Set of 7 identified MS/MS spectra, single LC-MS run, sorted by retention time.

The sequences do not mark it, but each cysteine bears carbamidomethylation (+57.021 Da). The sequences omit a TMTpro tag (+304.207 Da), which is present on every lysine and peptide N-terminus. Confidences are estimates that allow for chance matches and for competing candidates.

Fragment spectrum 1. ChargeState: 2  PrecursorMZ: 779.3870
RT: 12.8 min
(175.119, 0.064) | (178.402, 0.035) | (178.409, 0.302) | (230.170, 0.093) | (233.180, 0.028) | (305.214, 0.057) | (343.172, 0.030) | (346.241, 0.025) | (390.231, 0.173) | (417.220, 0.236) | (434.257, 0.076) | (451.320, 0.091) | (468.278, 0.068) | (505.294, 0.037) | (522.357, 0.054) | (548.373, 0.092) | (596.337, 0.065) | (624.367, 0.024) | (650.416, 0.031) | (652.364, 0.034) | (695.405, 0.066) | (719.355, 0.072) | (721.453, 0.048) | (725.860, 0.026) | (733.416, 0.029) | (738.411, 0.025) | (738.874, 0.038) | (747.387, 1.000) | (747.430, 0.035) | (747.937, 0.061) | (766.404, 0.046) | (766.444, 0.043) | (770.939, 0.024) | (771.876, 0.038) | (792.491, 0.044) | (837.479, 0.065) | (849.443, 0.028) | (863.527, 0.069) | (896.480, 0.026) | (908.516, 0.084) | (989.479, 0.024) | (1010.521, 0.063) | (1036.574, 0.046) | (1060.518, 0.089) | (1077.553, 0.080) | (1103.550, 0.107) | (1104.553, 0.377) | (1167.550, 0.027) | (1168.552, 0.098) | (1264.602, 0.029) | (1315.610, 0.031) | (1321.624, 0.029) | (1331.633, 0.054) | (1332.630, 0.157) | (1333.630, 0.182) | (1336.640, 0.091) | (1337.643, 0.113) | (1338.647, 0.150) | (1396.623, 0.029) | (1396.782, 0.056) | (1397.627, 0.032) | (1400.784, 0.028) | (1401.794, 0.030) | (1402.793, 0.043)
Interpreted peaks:
175.119  y1+ +R
417.220  y3+ +QN
434.257  b1+ +E
505.294  b2+ +A
652.364  b3+ +F
766.404  b4+ +N
989.479  y8-CH4SO+
1060.518  y9-CH4SO+
849.443  b5-CH4SO+
1077.553  b7-CH4SO+
624.367  a3+
738.411  a4+
747.387  precursor-CH4SO++
305.214  whole tag
Rank 1: EAFNM(+15.99)IDQNR [0.90]
Formula: C59[13C]7H105N17[15N]2O22S; Matched intensity: 33%

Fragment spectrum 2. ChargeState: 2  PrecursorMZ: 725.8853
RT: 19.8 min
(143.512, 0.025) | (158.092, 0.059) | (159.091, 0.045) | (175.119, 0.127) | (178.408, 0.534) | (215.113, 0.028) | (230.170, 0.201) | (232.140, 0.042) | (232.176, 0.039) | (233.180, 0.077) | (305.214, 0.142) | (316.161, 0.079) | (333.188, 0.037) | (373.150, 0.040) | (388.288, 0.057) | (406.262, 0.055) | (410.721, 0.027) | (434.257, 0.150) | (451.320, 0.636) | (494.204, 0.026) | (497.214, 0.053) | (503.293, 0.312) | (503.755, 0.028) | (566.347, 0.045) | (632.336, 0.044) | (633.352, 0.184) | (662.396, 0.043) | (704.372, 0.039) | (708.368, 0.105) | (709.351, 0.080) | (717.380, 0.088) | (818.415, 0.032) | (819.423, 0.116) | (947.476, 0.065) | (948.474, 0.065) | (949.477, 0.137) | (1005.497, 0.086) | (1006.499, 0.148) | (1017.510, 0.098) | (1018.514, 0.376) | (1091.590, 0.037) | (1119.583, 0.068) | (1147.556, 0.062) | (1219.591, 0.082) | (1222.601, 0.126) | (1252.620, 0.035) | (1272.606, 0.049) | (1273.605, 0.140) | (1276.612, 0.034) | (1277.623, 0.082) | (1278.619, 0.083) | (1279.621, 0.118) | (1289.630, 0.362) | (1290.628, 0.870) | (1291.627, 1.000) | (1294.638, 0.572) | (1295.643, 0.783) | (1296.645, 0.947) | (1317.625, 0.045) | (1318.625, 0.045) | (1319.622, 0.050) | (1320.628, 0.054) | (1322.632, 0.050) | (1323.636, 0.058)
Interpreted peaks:
175.119  y1+ +R
232.140  y2+ +G
333.188  y3+ +T
503.293  y5+ +GL
632.336  y6+ +E
818.415  y7+ +W
1017.510  y9+ +AQ
434.257  b1+ +E
633.352  b3+ +AQ
948.474  b5+ +WE
1005.497  b6+ +G
158.092  y1-NH3+
215.113  y2-NH3+
316.161  y3-NH3+
406.262  a1+
159.091  Imm-W
305.214  whole tag
Rank 1: EAQWEGLTGR [0.99]
Formula: C57[13C]7H100N16[15N]2O20; Matched intensity: 15%; Source protein: Glutamate receptor ionotropic, kainate 3 (GRIK3, Q13003)

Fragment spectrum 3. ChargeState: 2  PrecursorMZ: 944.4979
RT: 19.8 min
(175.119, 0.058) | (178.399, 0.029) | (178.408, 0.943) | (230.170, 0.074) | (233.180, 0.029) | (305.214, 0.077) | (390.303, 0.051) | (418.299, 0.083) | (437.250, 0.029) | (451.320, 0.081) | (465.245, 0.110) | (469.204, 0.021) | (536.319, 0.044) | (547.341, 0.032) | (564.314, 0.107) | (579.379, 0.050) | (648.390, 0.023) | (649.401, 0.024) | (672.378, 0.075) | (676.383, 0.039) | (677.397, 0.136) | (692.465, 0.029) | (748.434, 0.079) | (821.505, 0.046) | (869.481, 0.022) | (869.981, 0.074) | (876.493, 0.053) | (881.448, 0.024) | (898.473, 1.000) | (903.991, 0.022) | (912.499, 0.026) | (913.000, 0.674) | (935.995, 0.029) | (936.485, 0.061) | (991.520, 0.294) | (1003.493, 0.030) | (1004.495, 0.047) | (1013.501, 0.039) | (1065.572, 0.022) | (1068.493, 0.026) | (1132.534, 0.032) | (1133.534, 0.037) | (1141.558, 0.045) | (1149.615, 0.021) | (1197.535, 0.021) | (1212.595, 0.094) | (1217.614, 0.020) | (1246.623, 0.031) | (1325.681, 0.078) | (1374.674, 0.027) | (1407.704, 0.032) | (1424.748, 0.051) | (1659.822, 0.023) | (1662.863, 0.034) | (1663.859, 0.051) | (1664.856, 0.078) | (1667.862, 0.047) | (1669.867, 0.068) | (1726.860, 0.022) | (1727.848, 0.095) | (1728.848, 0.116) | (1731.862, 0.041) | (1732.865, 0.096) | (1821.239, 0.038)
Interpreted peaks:
451.320  y1+ +K
579.379  y2+ +Q
692.465  y3+ +L
821.505  y4+ +E
1065.572  y6+ +ED
418.299  b1+ +I
547.341  b2+ +E
676.383  b3+ +E
1003.493  b6-CH4SO+
1132.534  b7-CH4SO+
390.303  a1+
648.390  a3+
912.499  precursor-CH4SO++
305.214  whole tag
1133.534  b7-CH4SO+ isotope
Rank 1: IEEM(+15.99)EDELQK [0.90]
Formula: C68[13C]14H136N14[15N]4O29S; Matched intensity: 11%; Source protein: Transport and Golgi organization protein 1 homolog (MIA3, Q5JRA6)

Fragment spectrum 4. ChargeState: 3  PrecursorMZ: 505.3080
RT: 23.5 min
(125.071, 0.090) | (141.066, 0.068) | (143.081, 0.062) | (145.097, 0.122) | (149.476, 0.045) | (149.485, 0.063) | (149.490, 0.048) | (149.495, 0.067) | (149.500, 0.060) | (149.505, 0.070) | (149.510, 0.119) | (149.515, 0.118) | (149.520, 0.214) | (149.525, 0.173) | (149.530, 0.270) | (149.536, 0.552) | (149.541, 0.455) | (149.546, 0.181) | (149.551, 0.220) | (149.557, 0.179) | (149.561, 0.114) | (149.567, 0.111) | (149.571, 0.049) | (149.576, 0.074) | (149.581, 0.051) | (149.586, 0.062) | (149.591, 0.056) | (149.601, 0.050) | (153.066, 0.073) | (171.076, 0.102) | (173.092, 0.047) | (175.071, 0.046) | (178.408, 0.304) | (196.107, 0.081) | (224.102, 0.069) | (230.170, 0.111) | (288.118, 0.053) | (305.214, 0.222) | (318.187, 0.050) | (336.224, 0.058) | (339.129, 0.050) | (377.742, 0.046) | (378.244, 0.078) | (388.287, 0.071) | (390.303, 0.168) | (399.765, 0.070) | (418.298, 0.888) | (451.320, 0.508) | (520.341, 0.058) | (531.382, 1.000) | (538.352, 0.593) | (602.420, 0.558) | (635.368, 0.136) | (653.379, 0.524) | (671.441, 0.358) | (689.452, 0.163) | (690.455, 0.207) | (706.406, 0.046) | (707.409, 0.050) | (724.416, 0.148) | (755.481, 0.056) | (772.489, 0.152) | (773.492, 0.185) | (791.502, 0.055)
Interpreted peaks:
451.320  y1+ +K
538.352  y2+ +S
653.379  y3+ +D
724.416  y4+ +A
418.298  b1+ +I
531.382  b2+ +L
602.420  b3+ +A
689.452  b4+ +S
520.341  y2-H2O+
635.368  y3-H2O+
318.187  y3-H2O++
706.406  y4-H2O+
671.441  b4-H2O+
772.489  b5-H2O+
390.303  a1+
145.097  TA-CO internal
173.092  TA internal
288.118  TAD internal
305.214  whole tag
Rank 1: ILASTADSK [0.99]
Formula: C54[13C]14H118N12[15N]4O21; Matched intensity: 52%; Source protein: Rho guanine nucleotide exchange factor 12 (ARHGEF12, Q9NZN5)

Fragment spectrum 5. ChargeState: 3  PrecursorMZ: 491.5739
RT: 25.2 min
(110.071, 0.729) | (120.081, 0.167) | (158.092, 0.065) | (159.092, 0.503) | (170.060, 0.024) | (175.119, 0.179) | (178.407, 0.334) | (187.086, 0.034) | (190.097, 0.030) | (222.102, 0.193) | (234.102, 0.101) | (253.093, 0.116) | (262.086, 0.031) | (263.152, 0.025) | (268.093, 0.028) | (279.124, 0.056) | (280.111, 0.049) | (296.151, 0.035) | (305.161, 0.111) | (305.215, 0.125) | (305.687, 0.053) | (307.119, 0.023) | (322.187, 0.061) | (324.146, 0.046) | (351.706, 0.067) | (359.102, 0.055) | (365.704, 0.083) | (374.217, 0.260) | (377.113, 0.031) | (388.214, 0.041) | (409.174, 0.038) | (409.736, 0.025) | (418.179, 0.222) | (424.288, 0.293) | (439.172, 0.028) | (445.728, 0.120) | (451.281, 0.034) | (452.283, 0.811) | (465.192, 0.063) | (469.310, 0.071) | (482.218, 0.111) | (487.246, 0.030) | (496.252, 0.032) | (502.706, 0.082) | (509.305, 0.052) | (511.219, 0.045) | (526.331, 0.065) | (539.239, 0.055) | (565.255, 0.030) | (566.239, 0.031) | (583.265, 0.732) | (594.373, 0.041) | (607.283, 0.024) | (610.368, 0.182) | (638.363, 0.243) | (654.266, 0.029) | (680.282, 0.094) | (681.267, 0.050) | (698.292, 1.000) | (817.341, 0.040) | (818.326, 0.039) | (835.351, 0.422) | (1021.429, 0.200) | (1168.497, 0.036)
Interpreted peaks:
175.119  y1+ +R
322.187  y2+ +F
482.218  y3+ +C
583.265  y4+ +T
698.292  y5+ +D
835.351  y6+ +H
418.179  y6++
279.124  y6+++
1021.429  y7+ +W
511.219  y7++
452.283  b1+ +F
638.363  b2+ +W
388.214  b3++ +H
445.728  b4++ +D
496.252  b5++ +T
158.092  y1-NH3+
305.161  y2-NH3+
465.192  y3-NH3+
565.255  y4-H2O+
566.239  y4-NH3+
680.282  y5-H2O+
681.267  y5-NH3+
817.341  y6-H2O+
818.326  y6-NH3+
409.174  y6-H2O++
502.706  y7-NH3++
487.246  b5-H2O++
424.288  a1+
610.368  a2+
253.093  HD internal
262.086  TC internal
296.151  WH-CO internal
324.146  WH internal
359.102  DTC-H2O internal
377.113  DTC internal
439.172  WHD internal
110.071  Imm-H
120.081  Imm-F
159.092  Imm-W
305.215  whole tag
Rank 1: FWHDTCFR [0.99]
Formula: C62[13C]7H94N16[15N]2O16S; Matched intensity: 81%; Source protein: Four and a half LIM domains protein 1 (FHL1, Q13642)

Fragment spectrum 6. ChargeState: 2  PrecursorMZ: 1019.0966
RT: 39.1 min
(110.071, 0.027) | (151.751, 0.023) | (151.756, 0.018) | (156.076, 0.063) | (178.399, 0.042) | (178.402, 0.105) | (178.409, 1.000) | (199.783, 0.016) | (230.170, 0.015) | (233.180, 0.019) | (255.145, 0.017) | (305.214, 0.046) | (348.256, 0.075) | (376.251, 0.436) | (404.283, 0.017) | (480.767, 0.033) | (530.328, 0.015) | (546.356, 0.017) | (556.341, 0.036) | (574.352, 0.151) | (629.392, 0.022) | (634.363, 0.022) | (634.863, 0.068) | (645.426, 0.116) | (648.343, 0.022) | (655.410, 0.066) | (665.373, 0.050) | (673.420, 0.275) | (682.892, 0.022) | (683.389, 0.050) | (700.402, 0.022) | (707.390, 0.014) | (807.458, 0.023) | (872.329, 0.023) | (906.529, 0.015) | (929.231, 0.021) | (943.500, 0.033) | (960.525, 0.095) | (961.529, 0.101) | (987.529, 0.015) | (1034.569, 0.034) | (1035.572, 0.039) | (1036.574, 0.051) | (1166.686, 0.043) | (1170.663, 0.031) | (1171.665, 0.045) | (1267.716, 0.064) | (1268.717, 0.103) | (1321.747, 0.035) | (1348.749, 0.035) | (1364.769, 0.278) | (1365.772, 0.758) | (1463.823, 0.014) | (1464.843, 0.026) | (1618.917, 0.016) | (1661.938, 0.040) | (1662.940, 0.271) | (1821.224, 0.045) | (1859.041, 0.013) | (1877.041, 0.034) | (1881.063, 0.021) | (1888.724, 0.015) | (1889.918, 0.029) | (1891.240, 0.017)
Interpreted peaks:
665.373  y6+
960.525  y9+ +PPT
480.767  y9++
1170.663  y11+ +PL
1267.716  y12+ +P
634.363  y12++
1364.769  y13+ +P
682.892  y13++
1661.938  y16+ +PTV
376.251  b1+ +A
574.352  b3+ +PT
673.420  b4+ +V
648.343  y6-NH3+
943.500  y9-NH3+
556.341  b3-H2O+
655.410  b4-H2O+
348.256  a1+
546.356  a3+
645.426  a4+
305.214  whole tag
961.529  y9+ isotope
Rank 1: APTVPPPLPPTPPQPAR [0.90]
Formula: C89[13C]7H154N22[15N]2O24; Matched intensity: 38%; Source protein: SH3 domain-binding protein 1 (SH3BP1, Q9Y3L3)

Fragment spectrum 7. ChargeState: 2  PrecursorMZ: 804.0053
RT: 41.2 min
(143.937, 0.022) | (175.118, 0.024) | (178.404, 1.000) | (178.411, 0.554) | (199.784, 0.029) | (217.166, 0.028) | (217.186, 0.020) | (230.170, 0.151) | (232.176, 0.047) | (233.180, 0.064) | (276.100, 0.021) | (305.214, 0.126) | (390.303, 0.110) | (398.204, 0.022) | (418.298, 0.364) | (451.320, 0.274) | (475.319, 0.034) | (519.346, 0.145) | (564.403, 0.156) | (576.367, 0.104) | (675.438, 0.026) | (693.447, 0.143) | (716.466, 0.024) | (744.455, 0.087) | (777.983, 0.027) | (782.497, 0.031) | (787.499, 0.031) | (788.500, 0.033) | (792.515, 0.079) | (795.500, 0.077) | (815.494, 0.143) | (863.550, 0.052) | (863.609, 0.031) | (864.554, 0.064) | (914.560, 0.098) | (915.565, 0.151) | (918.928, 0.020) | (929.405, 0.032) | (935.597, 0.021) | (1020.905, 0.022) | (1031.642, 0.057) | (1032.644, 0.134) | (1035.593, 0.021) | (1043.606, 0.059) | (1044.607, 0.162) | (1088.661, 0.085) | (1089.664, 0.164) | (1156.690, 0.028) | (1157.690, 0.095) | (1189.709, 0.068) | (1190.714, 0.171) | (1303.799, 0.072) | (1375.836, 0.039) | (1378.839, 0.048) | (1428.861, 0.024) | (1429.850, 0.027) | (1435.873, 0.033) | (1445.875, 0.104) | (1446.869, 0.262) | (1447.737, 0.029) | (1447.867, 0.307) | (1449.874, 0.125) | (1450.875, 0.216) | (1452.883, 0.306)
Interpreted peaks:
451.320  y1+ +K
564.403  y2+ +L
693.447  y3+ +E
792.515  y4+ +V
863.550  y5+ +A
1031.642  y7+ +PA
1088.661  y8+ +G
1189.709  y9+ +T
418.298  b1+ +L
519.346  b2+ +T
576.367  b3+ +G
744.455  b5+ +PA
815.494  b6+ +A
914.560  b7+ +V
1043.606  b8+ +E
1156.690  b9+ +L
675.438  y3-H2O+
390.303  a1+
716.466  a5+
787.499  a6+
305.214  whole tag
Rank 1: LTGPAAVELK [0.99]
Formula: C61[13C]14H129N13[15N]4O20; Matched intensity: 32%; Source protein: Apoptosis-stimulating of p53 protein 1 (PPP1R13B, Q96KQ4)

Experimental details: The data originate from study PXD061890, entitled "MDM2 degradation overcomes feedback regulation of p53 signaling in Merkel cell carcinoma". Sample species: Homo sapiens. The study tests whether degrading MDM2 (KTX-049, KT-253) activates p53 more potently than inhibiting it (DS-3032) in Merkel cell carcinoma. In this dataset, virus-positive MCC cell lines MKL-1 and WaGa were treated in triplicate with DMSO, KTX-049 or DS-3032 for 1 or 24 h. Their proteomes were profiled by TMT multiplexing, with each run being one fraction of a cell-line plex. The protease used was trypsin. Tandem mass spectra were obtained on Orbitrap Fusion Lumos by means of HCD fragmentation.